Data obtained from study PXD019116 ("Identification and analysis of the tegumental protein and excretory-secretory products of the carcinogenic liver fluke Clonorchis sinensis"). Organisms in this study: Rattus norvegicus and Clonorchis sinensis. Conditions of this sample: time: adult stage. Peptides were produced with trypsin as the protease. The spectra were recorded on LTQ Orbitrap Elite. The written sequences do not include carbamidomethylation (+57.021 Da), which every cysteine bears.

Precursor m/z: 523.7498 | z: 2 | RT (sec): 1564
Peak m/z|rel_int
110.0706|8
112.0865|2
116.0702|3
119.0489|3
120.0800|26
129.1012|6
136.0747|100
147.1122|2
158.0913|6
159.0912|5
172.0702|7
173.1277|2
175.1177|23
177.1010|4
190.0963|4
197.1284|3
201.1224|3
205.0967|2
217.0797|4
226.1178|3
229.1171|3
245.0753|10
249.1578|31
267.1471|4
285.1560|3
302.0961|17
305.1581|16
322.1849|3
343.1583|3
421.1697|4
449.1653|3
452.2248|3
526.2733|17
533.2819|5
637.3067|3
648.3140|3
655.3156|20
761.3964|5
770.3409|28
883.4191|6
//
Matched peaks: 175.1177: y1 | 322.1849: y2 | 526.2733: y4 | 655.3156: y5 | 770.3409: y6 | 883.4191: y7 | 158.0913: y1-17 | 305.1581: y2-17 | 452.2248: y3-17 | 637.3067: y5-18 | 249.1578: a2 | 177.1010: GF-28 internal | 201.1224: ID-28 internal | 205.0967: GF internal | 217.0797: DE-28 internal | 229.1171: ID internal | 245.0753: DE internal | 302.0961: DEG internal | 449.1653: DEGF internal | 112.0865: R-17 immonium | 120.0800: F immonium | 136.0747: Y immonium
Proposed sequence: YIDEGFFR, 0.99
Modified residues: none | Chemical formula: C50H67N11O14 | Theoretical neutral mass: 1045.4869 Da | Precursor mass error: -1.8 ppm | Measured neutral mass: 1045.485 Da | Order taken from the database: G5-F6